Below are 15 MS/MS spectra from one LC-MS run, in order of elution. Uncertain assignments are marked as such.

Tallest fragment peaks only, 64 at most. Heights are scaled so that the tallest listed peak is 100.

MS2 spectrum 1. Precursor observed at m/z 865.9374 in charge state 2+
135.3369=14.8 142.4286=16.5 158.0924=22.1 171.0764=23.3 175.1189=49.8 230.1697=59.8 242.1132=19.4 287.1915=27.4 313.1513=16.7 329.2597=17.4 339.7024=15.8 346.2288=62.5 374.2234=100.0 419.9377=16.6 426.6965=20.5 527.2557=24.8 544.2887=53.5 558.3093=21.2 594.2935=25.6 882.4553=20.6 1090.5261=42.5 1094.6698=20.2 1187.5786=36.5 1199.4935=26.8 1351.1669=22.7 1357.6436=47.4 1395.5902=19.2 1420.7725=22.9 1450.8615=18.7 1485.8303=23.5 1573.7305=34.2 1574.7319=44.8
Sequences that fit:
* (tmt)-GSP(ox)GPP(ox)GATGFP(ox)GAAGR, probability 70%
* something else, probability 30%
Annotated peaks: {"175.1189": "y1 +R", "1090.5261": "y12", "594.2935": "y13²⁺ +P", "287.1915": "b1 +(tmt)-G", "374.2234": "b2 +S", "544.2887": "b4 +P(ox)G", "882.4553": "b8", "1187.5786": "b11 +TGF", "158.0924": "y1-NH3", "527.2557": "y6-NH3", "346.2288": "a2", "171.0764": "internal P(ox)G", "242.1132": "internal P(ox)GA", "313.1513": "internal P(ox)GAA", "230.1697": "cleaved tag"}

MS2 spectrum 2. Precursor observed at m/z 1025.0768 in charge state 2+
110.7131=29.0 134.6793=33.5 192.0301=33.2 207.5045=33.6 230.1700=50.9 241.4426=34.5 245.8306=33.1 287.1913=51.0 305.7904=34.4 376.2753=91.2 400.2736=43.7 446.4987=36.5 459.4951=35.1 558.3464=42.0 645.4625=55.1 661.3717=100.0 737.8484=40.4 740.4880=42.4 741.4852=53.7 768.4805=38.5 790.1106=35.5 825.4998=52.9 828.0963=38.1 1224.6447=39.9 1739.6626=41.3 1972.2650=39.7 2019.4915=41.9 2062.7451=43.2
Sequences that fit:
* (tmt)-GLTGPIGPP(ox)GPAGAP(ox)GDK(tmt), probability 35%
* something else, probability 65%
Annotated peaks: {"376.2753": "y1 +K(tmt)", "661.3717": "y4 +P(ox)GD", "1224.6447": "y11", "287.1913": "b1 +(tmt)-G", "400.2736": "b2 +L", "558.3464": "b4 +TG", "768.4805": "b6 +PI", "825.4998": "b7 +G", "740.4880": "a6", "230.1700": "cleaved tag"}

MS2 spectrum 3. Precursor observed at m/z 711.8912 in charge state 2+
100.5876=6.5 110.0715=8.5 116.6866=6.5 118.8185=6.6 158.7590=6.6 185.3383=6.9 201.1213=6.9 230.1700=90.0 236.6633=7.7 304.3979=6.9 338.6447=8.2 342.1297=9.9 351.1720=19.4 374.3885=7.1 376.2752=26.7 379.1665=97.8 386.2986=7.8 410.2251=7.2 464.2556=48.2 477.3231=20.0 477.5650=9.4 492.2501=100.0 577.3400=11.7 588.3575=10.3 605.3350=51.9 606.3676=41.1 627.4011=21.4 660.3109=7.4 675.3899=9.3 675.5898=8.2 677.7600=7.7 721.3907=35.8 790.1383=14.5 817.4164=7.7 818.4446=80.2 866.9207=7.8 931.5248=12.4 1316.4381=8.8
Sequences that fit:
* (tmt)-C(mmts)IIPN(deam)ETK(tmt), probability 50%
* (tmt)-C(mmts)LIPN(deam)ETK(tmt), probability 50%
I/L variants: identical fragment masses.
Annotated peaks (top candidate): {"376.2752": "y1 +K(tmt)", "477.3231": "y2 +T", "606.3676": "y3 +E", "721.3907": "y4 +N(deam)", "818.4446": "y5 +P", "931.5248": "y6 +I", "379.1665": "b1 +(tmt)-C(mmts)", "492.2501": "b2 +I", "605.3350": "b3 +I", "817.4164": "b5 +PN(deam)", "588.3575": "y3-H2O", "351.1720": "a1", "464.2556": "a2", "577.3400": "a3", "342.1297": "internal PN(deam)E", "230.1700": "cleaved tag"}

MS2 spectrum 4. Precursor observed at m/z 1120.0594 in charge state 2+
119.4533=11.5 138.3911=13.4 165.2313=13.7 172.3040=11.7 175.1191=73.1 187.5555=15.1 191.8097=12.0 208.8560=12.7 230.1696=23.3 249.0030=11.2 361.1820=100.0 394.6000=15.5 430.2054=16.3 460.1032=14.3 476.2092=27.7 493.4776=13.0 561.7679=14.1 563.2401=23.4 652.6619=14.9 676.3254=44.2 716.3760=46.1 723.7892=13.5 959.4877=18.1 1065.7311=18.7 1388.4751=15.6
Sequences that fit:
* (tmt)-GTGGVDTAAVGSVFDISN(deam)ADR, probability 90%
Chemical formula: C91[13C]4H152N25[15N]O36; Calculated mass: 2238.0967 Da; Bond coverage: 6 of 20; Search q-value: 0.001; Species: Oryctolagus cuniculus
Annotated peaks: {"175.1191": "y1 +R", "361.1820": "y3 +AD", "476.2092": "y4 +N(deam)", "563.2401": "y5 +S", "676.3254": "y6 +I", "716.3760": "b6", "230.1696": "cleaved tag"}

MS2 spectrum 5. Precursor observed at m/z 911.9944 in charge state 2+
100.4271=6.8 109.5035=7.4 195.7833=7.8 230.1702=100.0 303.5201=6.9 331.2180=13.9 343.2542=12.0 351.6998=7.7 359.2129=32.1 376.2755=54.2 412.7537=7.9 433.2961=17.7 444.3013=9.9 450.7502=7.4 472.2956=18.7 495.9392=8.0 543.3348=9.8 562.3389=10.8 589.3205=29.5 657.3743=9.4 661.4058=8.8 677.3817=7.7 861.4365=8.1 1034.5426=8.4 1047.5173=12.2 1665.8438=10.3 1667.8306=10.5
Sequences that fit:
* (tmt)-EIAGGLC(mmts)LEVEGK(tmt) at M+1, probability 90%
Chemical formula: C73[13C]8H138N16[15N]2O24S2; Calculated mass: 1820.9782 Da; Bond coverage: 8 of 12; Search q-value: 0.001
Annotated peaks: {"376.2755": "y1 +K(tmt)", "433.2961": "y2 +G", "562.3389": "y3 +E", "661.4058": "y4 +V", "359.2129": "b1 +(tmt)-E", "472.2956": "b2 +I", "543.3348": "b3 +A", "657.3743": "b5 +GG", "331.2180": "a1", "444.3013": "a2", "230.1702": "cleaved tag"}

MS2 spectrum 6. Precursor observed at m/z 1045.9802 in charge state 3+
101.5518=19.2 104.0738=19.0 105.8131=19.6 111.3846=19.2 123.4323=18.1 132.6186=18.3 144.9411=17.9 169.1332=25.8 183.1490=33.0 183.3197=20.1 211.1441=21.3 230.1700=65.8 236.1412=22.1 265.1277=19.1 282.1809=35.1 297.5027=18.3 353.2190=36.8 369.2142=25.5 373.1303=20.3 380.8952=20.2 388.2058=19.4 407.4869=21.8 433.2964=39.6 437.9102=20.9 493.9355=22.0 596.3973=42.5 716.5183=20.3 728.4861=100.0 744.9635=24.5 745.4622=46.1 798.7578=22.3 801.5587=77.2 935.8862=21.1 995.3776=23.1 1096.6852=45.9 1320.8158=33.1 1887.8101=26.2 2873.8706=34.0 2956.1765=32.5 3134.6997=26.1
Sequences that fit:
* (tmt)-TIK(tmt)PPPVEPAPTPIAAPVTAPVVGK(tmt) at M+1, probability 90%
Chemical formula: C139[13C]12H251N30[15N]3O37; Calculated mass: 3133.9087 Da; Bond coverage: 7 of 24; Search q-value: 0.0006; Species: Oryctolagus cuniculus
Annotated peaks: {"433.2964": "y2 +GK(tmt)", "728.4861": "y5 +PVV", "1096.6852": "y9", "801.5587": "b3 +(tmt)-TIK(tmt)", "596.3973": "b7²⁺", "1320.8158": "b8 +E", "744.9635": "b10²⁺ +PA", "282.1809": "internal PIA", "353.2190": "internal PIAA", "369.2142": "internal APVT", "230.1700": "cleaved tag", "745.4622": "b10²⁺ iso1"}

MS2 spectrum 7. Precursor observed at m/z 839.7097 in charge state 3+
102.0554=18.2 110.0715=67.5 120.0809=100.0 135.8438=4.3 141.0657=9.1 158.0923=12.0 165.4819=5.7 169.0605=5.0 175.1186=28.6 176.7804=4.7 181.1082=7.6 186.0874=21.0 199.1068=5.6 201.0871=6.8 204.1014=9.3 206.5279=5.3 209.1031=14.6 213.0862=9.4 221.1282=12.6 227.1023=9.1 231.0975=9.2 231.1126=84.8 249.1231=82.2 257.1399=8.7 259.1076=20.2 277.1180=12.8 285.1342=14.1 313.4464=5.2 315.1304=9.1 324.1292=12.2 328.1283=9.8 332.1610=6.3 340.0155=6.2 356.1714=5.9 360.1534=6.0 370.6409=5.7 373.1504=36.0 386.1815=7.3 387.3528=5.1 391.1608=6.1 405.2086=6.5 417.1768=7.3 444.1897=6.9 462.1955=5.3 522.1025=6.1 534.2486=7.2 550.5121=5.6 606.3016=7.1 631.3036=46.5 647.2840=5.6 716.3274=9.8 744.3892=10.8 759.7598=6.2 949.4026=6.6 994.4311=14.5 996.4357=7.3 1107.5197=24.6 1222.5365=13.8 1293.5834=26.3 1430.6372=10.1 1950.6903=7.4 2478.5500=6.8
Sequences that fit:
* EFNAETFTFHADIC(mmts)TLPETER, probability 99%
Chemical formula: C110H161N27O37S2; Calculated mass: 2516.0988 Da; Bond coverage: 13 of 20; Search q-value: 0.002; Species: Oryctolagus cuniculus
Annotated peaks: {"175.1186": "y1 +R", "405.2086": "y3 +TE", "534.2486": "y4 +E", "631.3036": "y5 +P", "744.3892": "y6 +L", "994.4311": "y8 +C(mmts)T", "1107.5197": "y9 +I", "1222.5365": "y10 +D", "1293.5834": "y11 +A", "1430.6372": "y12 +H", "277.1180": "b2 +EF", "391.1608": "b3 +N", "462.1955": "b4 +A", "158.0923": "y1-NH3", "259.1076": "b2-H2O", "373.1504": "b3-H2O", "444.1897": "b4-H2O", "102.0554": "a1", "249.1231": "a2", "181.1082": "internal HA-CO", "186.0874": "internal NA", "199.1068": "internal PE-CO", "201.0871": "internal AE", "209.1031": "internal HA", "213.0862": "internal ET-H2O", "227.1023": "internal PE", "231.0975": "internal ET", "257.1399": "internal FH-CO", "285.1342": "internal FH", "315.1304": "internal NAE", "324.1292": "internal HAD", "356.1714": "internal FHA", "386.1815": "internal TFH", "110.0715": "Imm-H", "120.0809": "Imm-F"}

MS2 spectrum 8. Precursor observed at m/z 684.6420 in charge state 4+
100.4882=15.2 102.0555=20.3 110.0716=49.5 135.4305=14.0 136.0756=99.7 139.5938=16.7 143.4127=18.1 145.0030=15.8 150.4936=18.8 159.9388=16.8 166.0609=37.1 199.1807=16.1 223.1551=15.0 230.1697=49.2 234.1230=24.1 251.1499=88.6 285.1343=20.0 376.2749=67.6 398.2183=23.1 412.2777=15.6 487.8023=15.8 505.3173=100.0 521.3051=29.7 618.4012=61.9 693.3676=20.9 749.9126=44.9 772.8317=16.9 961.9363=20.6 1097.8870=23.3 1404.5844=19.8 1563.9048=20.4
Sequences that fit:
* IHFGATGK(tmt)LASADIETYLLEK(tmt), probability 90%
Chemical formula: C120[13C]8H205N27[15N]2O36; Calculated mass: 2734.5311 Da; Bond coverage: 7 of 20; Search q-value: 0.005
Annotated peaks: {"376.2749": "y1 +K(tmt)", "505.3173": "y2 +E", "618.4012": "y3 +L", "251.1499": "b2 +IH", "398.2183": "b3 +F", "521.3051": "b8²⁺", "749.9126": "b13²⁺", "223.1551": "a2", "285.1343": "internal HF", "102.0555": "Imm-E", "110.0716": "Imm-H", "136.0756": "Imm-Y", "230.1697": "cleaved tag"}

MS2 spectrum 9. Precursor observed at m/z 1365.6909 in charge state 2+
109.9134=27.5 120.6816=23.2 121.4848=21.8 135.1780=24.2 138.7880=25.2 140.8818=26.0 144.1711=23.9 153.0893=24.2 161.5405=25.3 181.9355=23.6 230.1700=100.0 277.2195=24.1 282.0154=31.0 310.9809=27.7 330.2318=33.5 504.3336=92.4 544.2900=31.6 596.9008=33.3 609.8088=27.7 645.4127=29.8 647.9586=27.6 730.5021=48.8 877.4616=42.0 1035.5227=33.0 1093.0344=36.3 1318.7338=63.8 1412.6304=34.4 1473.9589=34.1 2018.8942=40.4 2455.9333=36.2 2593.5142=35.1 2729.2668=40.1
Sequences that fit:
* (tmt)-QGEYGLASIC(mmts)N(deam)GGGGASAMLIQK(tmt), probability 80%
* something else, probability 20%
Annotated peaks: {"504.3336": "y2 +QK(tmt)", "730.5021": "y4 +LI", "1318.7338": "y12", "544.2900": "b3 +(tmt)-QGE", "877.4616": "b6 +YGL", "1035.5227": "b8 +AS", "1412.6304": "b11 +IC(mmts)N(deam)", "330.2318": "a1", "230.1700": "cleaved tag"}

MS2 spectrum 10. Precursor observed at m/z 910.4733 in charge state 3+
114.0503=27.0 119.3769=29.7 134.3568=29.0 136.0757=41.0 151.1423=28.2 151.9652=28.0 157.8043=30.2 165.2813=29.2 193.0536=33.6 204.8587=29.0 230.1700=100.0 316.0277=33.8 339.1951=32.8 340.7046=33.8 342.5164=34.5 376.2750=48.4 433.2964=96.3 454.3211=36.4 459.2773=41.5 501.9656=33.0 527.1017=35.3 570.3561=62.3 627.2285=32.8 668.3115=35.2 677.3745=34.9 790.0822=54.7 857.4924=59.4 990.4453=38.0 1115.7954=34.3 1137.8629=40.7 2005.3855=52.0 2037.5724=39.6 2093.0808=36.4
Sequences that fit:
* (tmt)-GTAIGIDLGTTYSC(mmts)VGVFQ(deam)HGK(tmt), probability 55%
* (tmt)-GTAIGIDLGTTYSC(mmts)VGVFQHGK(tmt) at M+1, probability 5%
* something else, probability 40%
The extra dalton could be deamidation or an isotope peak.
Annotated peaks (top candidate): {"376.2750": "y1 +K(tmt)", "433.2964": "y2 +G", "570.3561": "y3 +H", "459.2773": "b3 +(tmt)-GTA", "857.4924": "b7", "136.0757": "Imm-Y", "230.1700": "cleaved tag"}

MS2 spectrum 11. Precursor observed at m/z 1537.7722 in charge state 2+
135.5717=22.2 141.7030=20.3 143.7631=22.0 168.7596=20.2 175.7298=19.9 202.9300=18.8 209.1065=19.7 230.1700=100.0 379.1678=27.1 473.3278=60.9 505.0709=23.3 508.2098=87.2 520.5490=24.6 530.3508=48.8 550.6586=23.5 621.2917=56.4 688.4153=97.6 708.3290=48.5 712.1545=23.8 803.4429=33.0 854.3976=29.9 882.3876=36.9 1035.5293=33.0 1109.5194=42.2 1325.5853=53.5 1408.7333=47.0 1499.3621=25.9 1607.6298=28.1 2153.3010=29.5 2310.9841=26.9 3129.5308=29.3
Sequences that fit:
* (tmt)-C(mmts)ELSSSVQTDINLPYLTMDASGPK(tmt) at M+1, probability 99%
Chemical formula: C126[13C]8H219N29[15N]2O44S3; Calculated mass: 3072.5223 Da; Bond coverage: 13 of 23; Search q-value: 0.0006; Species: Oryctolagus cuniculus
Annotated peaks: {"473.3278": "y2 +PK(tmt)", "530.3508": "y3 +G", "688.4153": "y5 +AS", "803.4429": "y6 +D", "1035.5293": "y8 +TM", "1408.7333": "y11 +PYL", "379.1678": "b1 +(tmt)-C(mmts)", "508.2098": "b2 +E", "621.2917": "b3 +L", "708.3290": "b4 +S", "882.3876": "b6 +SS", "1109.5194": "b8 +VQ", "1325.5853": "b10 +TD", "854.3976": "a6", "230.1700": "cleaved tag"}

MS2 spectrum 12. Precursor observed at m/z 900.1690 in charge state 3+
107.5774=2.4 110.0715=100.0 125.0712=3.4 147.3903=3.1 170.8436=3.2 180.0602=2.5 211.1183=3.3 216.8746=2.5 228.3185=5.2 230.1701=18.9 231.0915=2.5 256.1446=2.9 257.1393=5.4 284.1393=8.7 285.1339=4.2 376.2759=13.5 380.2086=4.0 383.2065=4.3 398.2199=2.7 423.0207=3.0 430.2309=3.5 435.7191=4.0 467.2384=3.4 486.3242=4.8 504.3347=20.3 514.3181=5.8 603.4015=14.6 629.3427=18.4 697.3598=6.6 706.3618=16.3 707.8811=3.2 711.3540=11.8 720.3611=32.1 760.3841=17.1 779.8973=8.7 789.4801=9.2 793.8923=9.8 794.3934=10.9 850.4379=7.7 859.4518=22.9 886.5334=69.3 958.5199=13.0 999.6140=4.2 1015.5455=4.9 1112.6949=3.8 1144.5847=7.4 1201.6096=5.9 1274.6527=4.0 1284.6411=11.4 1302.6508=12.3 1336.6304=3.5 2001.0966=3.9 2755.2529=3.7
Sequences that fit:
* (tmt)-GVQDMVVGEGTHFLIPWVQK(tmt), probability 99%
Chemical formula: C119[13C]8H198N28[15N]2O32S; Calculated mass: 2697.4718 Da; Bond coverage: 17 of 19; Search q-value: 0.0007; Species: Oryctolagus cuniculus
Annotated peaks: {"376.2759": "y1 +K(tmt)", "504.3347": "y2 +Q", "603.4015": "y3 +V", "789.4801": "y4 +W", "886.5334": "y5 +P", "999.6140": "y6 +I", "1112.6949": "y7 +L", "514.3181": "b3 +(tmt)-GVQ", "629.3427": "b4 +D", "760.3841": "b5 +M", "859.4518": "b6 +V", "958.5199": "b7 +V", "1015.5455": "b8 +G", "1144.5847": "b9 +E", "1201.6096": "b10 +G", "1302.6508": "b11 +T", "720.3611": "b12²⁺ +H", "793.8923": "b13²⁺ +F", "850.4379": "b14²⁺ +L", "1284.6411": "b11-H2O", "711.3540": "b12-H2O²⁺", "486.3242": "a3", "1274.6527": "a11", "256.1446": "internal PW-CO", "257.1393": "internal HF-CO", "284.1393": "internal PW", "285.1339": "internal HF", "383.2065": "internal PWV", "398.2199": "internal HFL", "110.0715": "Imm-H", "230.1701": "cleaved tag", "794.3934": "b13²⁺ iso1"}

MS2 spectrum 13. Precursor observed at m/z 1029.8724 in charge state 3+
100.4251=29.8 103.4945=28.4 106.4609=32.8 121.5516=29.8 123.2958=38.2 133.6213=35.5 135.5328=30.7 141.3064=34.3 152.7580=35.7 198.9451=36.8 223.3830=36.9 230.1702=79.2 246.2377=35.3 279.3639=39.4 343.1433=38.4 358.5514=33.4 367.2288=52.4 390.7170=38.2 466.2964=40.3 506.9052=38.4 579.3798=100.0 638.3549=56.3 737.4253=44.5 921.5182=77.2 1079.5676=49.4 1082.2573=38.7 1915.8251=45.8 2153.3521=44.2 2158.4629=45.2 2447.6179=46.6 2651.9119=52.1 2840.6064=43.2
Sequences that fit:
* (tmt)-HVIPMNPNTDDLFNAVGDGIVLC(mmts)K(tmt) at M+1, probability 90%
Chemical formula: C130[13C]8H222N32[15N]2O39S3; Calculated mass: 3085.5805 Da; Bond coverage: 7 of 23; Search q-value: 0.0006; Species: Oryctolagus cuniculus
Annotated peaks: {"638.3549": "y3 +LC(mmts)K(tmt)", "737.4253": "y4 +V", "1079.5676": "y8", "367.2288": "b1 +(tmt)-H", "466.2964": "b2 +V", "579.3798": "b3 +I", "921.5182": "b6 +PMN", "343.1433": "internal PMN", "230.1702": "cleaved tag"}

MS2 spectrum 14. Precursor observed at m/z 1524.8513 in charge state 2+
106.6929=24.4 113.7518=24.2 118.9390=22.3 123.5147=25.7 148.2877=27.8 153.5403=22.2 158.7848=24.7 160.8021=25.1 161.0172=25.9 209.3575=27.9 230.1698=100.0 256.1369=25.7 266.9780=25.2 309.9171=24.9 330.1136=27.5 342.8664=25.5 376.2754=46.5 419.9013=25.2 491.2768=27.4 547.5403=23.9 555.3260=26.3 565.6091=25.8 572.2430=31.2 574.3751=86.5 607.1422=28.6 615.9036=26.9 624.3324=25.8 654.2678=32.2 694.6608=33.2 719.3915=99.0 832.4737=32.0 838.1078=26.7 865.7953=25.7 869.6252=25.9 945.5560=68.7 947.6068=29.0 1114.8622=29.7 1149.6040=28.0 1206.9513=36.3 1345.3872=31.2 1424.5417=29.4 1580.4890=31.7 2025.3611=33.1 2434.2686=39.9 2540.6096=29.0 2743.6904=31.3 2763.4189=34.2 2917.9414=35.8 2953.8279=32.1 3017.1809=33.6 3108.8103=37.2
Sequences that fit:
* (tmt)-FGGIDILVN(deam)NASAISLTNTLETPTK(tmt), probability 30%
* (tmt)-FGGIDILVNN(deam)ASAISLTNTLETPTK(tmt), probability 25%
* (tmt)-FGGIDILVNNASAISLTN(deam)TLETPTK(tmt), probability 25%
* something else, probability 20%
Annotated peaks (top candidate): {"376.2754": "y1 +K(tmt)", "574.3751": "y3 +PT", "491.2768": "b3 +(tmt)-FGG", "719.3915": "b5 +ID", "832.4737": "b6 +I", "945.5560": "b7 +L", "230.1698": "cleaved tag"}

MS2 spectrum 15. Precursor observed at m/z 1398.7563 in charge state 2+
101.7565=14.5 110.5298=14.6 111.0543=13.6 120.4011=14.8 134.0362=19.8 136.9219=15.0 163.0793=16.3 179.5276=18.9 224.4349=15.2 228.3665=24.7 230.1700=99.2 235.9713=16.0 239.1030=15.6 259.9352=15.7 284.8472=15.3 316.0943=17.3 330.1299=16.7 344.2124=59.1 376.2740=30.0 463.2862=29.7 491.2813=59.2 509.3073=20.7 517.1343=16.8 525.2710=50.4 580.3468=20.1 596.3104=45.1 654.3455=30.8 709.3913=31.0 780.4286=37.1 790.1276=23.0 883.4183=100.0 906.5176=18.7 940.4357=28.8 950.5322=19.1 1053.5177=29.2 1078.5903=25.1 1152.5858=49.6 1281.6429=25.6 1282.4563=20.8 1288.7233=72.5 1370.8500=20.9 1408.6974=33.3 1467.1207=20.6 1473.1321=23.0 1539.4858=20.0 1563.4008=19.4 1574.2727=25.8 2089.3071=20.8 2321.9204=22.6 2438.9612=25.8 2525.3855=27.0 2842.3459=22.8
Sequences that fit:
* (tmt)-NFYGGN(deam)GIVGAQVPLGAGIALAC(mmts)K(tmt) at M+1, probability 90%
Chemical formula: C120[13C]8H205N29[15N]2O34S2; Calculated mass: 2794.4916 Da; Bond coverage: 16 of 23; Species: Oryctolagus cuniculus
Annotated peaks: {"376.2740": "y1 +K(tmt)", "525.2710": "y2 +C(mmts)", "596.3104": "y3 +A", "709.3913": "y4 +L", "780.4286": "y5 +A", "950.5322": "y7 +GI", "1078.5903": "y9 +GA", "1288.7233": "y11 +PL", "344.2124": "b1 +(tmt)-N", "491.2813": "b2 +F", "654.3455": "b3 +Y", "883.4183": "b6 +GGN(deam)", "940.4357": "b7 +G", "1053.5177": "b8 +I", "1152.5858": "b9 +V", "1408.6974": "b12 +GAQ", "463.2862": "a2", "509.3073": "internal PLGAGI", "230.1700": "cleaved tag"}

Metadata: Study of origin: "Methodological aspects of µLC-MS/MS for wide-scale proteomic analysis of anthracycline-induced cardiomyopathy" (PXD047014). Sample organism: Oryctolagus cuniculus. Experimental condition: strain: New Zealand White; material: left ventricular myocardium; tmt channels: daunorubicin-treated and saline control, 3 animals each. Protease used: trypsin. MS/MS on Q Exactive, fragmentation by HCD.